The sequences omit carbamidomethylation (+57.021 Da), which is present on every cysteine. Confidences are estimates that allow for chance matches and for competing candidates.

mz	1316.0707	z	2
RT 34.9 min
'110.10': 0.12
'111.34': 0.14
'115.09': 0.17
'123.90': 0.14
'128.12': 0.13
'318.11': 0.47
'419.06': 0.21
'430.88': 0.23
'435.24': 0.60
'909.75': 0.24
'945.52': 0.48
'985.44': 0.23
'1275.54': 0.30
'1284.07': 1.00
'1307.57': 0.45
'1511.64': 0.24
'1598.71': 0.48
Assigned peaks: 435.24: y3, 945.52: y9, 1511.64: y14, 1598.71: y15, 985.44: y20(2+), 318.11: b3, 1284.07: prec-CH4SO(2+), 1307.57: prec-NH3(2+)
Plausible peptides:
1) DAMICAGASGVSSCM[+15.9949]GDSGGPLVCKK (low, 60%)
Observed mass: 2630.127 Da

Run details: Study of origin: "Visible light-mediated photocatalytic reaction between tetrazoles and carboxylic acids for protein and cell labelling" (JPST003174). The peptides result from digestion with trypsin. Acquired with HCD fragmentation.